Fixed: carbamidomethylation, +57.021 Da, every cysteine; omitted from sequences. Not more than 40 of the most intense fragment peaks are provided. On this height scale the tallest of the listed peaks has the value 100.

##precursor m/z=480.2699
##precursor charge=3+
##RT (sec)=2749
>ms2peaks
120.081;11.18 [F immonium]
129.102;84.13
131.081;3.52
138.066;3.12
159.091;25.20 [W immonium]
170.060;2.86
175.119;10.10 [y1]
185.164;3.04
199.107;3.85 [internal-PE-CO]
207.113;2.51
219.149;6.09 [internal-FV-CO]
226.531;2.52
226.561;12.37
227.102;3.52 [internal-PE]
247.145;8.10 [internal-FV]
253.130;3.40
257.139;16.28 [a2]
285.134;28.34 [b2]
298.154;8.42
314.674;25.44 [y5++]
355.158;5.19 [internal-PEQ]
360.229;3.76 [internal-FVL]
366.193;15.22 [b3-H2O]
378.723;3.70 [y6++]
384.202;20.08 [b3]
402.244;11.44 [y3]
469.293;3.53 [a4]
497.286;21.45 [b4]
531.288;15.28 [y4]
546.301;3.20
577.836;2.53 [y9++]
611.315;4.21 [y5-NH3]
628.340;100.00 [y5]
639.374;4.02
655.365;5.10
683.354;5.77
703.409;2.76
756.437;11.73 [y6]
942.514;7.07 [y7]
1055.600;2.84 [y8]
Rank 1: HFVLWKPEQVR, firm
Mods: none; Monoisotopic mass: 1437.7881 Da; Explained intensity: 71%; Bonds covered: 8 of 10; Order not fixed by the main ion series: H1-F2, Q9-V10

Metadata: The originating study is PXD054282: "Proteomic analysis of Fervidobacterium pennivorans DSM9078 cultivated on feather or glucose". The biological material was derived from Fervidobacterium pennivorans DSM 9078. Sample conditions: strain: DSM 9078; genome: CP003260. Digestion of the proteins employed trypsin. Measurements were performed with Orbitrap Exploris 480 as the instrument.